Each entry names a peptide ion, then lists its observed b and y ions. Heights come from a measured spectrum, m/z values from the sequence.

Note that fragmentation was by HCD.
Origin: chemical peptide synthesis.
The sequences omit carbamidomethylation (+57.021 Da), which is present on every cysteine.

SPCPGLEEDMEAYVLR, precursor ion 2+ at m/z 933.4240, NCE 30
mass=175.119, height=16 (y_1)
mass=185.092, height=24 (b_2)
mass=288.203, height=12 (y_2)
mass=345.123, height=52 (b_3)
mass=387.271, height=13 (y_3)
mass=499.197, height=3 (b_5)
mass=550.335, height=8 (y_4)
mass=612.281, height=4 (b_6)
mass=621.372, height=24 (y_5)
mass=741.324, height=6 (b_7)
mass=750.414, height=16 (y_6)
mass=761.366, height=66 (y_13++)
mass=841.382, height=21 (y_14++)
mass=881.455, height=40 (y_7)
mass=889.908, height=3 (y_15++)
mass=996.482, height=34 (y_8)
mass=1125.525, height=44 (y_9)
mass=1254.567, height=54 (y_10)
mass=1367.651, height=15 (y_11)
mass=1424.673, height=34 (y_12)
mass=1521.725, height=100 (y_13)
mass=1681.756, height=12 (y_14)

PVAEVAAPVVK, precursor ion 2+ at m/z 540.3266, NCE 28
mass=147.113, height=6 (y_1)
mass=197.128, height=53 (b_2)
mass=246.181, height=6 (y_2)
mass=268.166, height=21 (b_3)
mass=292.692, height=1 (y_6++)
mass=342.226, height=1 (y_7++)
mass=345.250, height=1 (y_3)
mass=397.208, height=22 (b_4)
mass=406.747, height=1 (y_8++)
mass=442.302, height=24 (y_4)
mass=491.800, height=1 (y_10++)
mass=496.277, height=12 (b_5)
mass=513.340, height=12 (y_5)
mass=567.314, height=6 (b_6)
mass=584.377, height=33 (y_6)
mass=638.351, height=10 (b_7)
mass=683.445, height=26 (y_7)
mass=735.404, height=1 (b_8)
mass=812.488, height=22 (y_8)
mass=834.472, height=4 (b_9)
mass=883.525, height=100 (y_9)
mass=933.540, height=1 (b_10)
mass=982.593, height=13 (y_10)

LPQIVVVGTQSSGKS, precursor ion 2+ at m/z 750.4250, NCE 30
mass=211.144, height=20 (b_2)
mass=234.145, height=5 (y_2)
mass=291.166, height=9 (y_3)
mass=339.203, height=100 (b_3)
mass=378.198, height=9 (y_4)
mass=452.287, height=44 (b_4)
mass=465.230, height=17 (y_5)
mass=551.355, height=42 (b_5)
mass=593.289, height=6 (y_6)
mass=645.357, height=3 (y_13++)
mass=650.424, height=29 (b_6)
mass=693.883, height=71 (y_14++)
mass=697.904, height=3 (b_14++)
mass=749.492, height=11 (b_7)
mass=751.358, height=75 (y_8)
mass=806.513, height=3 (b_8)
mass=850.427, height=66 (y_9)
mass=949.495, height=76 (y_10)
mass=1048.563, height=90 (y_11)
mass=1161.647, height=45 (y_12)
mass=1289.706, height=23 (y_13)
mass=1386.759, height=3 (y_14)

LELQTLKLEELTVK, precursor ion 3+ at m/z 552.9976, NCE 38
mass=147.113, height=72 (y_1)
mass=243.134, height=100 (b_2)
mass=246.181, height=34 (y_2)
mass=347.229, height=24 (y_3)
mass=460.313, height=13 (y_4)
mass=480.292, height=15 (y_8++)
mass=587.358, height=12 (y_10++)
mass=589.356, height=15 (y_5)
mass=599.340, height=7 (b_10++)
mass=651.387, height=23 (y_11++)
mass=707.929, height=36 (y_12++)
mass=718.398, height=26 (y_6)
mass=772.451, height=13 (y_13++)
mass=831.482, height=55 (y_7)
mass=959.577, height=33 (y_8)
mass=1072.661, height=16 (y_9)
mass=1173.709, height=15 (y_10)

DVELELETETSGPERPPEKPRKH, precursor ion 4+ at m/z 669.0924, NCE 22
mass=156.077, height=7 (y_1)
mass=215.103, height=26 (b_2)
mass=344.145, height=22 (b_3)
mass=457.229, height=11 (b_4)
mass=476.600, height=3 (y_12+++)
mass=494.788, height=1 (y_8++)
mass=505.611, height=2 (y_13+++)
mass=539.294, height=4 (y_14+++)
mass=572.839, height=2 (y_9++)
mass=582.308, height=3 (y_15+++)
mass=586.272, height=10 (b_5)
mass=615.990, height=18 (y_16+++)
mass=659.005, height=27 (y_17+++)
mass=685.886, height=7 (y_11++)
mass=696.699, height=40 (y_18+++)
mass=699.356, height=4 (b_6)
mass=714.397, height=7 (y_12++)
mass=739.713, height=59 (y_19+++)
mass=757.913, height=5 (y_13++)
mass=777.408, height=53 (y_20+++)
mass=808.437, height=6 (y_14++)
mass=820.422, height=100 (y_21+++)
mass=828.399, height=2 (b_7)
mass=872.958, height=4 (y_15++)
mass=923.482, height=6 (y_16++)

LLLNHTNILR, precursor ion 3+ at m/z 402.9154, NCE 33
mass=175.119, height=34 (y_1)
mass=227.175, height=24 (b_2)
mass=288.203, height=11 (y_2)
mass=377.222, height=62 (y_6++)
mass=401.287, height=9 (y_3)
mass=434.243, height=38 (y_7++)
mass=460.272, height=1 (b_8++)
mass=490.785, height=23 (y_8++)
mass=515.330, height=42 (y_4)
mass=547.327, height=16 (y_9++)
mass=616.378, height=100 (y_5)
mass=753.437, height=46 (y_6)
mass=806.452, height=2 (b_7)
mass=867.480, height=31 (y_7)
mass=980.564, height=2 (y_8)

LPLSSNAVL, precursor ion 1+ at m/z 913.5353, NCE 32
mass=211.144, height=73 (b_2)
mass=231.170, height=3 (y_2)
mass=324.228, height=29 (b_3)
mass=411.260, height=36 (b_4)
mass=498.292, height=14 (b_5)
mass=612.335, height=32 (b_6)
mass=683.372, height=100 (b_7)
mass=703.398, height=2 (y_7)
mass=782.441, height=49 (b_8)
mass=800.451, height=25 (y_8)

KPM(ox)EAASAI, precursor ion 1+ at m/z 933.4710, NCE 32
mass=226.155, height=49 (b_2)
mass=373.190, height=33 (b_3)
mass=502.233, height=35 (b_4)
mass=573.270, height=55 (b_5)
mass=644.307, height=100 (b_6)
mass=731.339, height=60 (b_7)
mass=802.376, height=80 (b_8)
mass=805.376, height=66 (y_8)

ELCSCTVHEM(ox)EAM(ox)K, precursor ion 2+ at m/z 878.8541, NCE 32
mass=147.113, height=18 (y_1)
mass=243.134, height=30 (b_2)
mass=294.148, height=100 (y_2)
mass=365.185, height=34 (y_3)
mass=403.165, height=86 (b_3)
mass=757.791, height=79 (y_12++)
mass=770.306, height=28 (y_6)
mass=907.365, height=94 (y_7)
mass=987.402, height=27 (b_8)
mass=1107.481, height=24 (y_9)
mass=1116.445, height=24 (b_9)

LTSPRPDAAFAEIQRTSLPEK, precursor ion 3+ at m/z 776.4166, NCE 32
mass=147.113, height=41 (y_1)
mass=215.139, height=11 (b_2)
mass=276.155, height=9 (y_2)
mass=373.208, height=75 (y_3)
mass=455.243, height=4 (b_9++)
mass=479.769, height=1 (y_8++)
mass=486.292, height=4 (y_4)
mass=528.777, height=4 (b_10++)
mass=536.311, height=10 (y_9++)
mass=555.325, height=3 (b_5)
mass=564.296, height=3 (b_11++)
mass=628.817, height=4 (b_12++)
mass=636.351, height=3 (y_11++)
mass=674.372, height=3 (y_6)
mass=767.405, height=21 (b_7)
mass=780.923, height=5 (y_14++)
mass=827.439, height=7 (b_15++)
mass=830.473, height=4 (y_7)
mass=838.436, height=6 (y_15++)
mass=838.442, height=6 (b_8)
mass=877.963, height=5 (b_16++)
mass=886.963, height=6 (y_16++)
mass=909.479, height=21 (b_9)
mass=921.479, height=37 (b_17++)
mass=958.532, height=11 (y_8)
mass=965.013, height=41 (y_17++)
mass=978.021, height=100 (b_18++)
mass=1026.547, height=4 (b_19++)
mass=1056.547, height=13 (b_10)
mass=1057.055, height=5 (y_19++)
mass=1071.616, height=7 (y_9)
mass=1091.069, height=47 (b_20++)
mass=1107.579, height=5 (y_20++)
mass=1127.584, height=8 (b_11)
mass=1200.658, height=4 (y_10)
mass=1256.627, height=12 (b_12)
mass=1271.695, height=5 (y_11)
mass=1369.711, height=3 (b_13)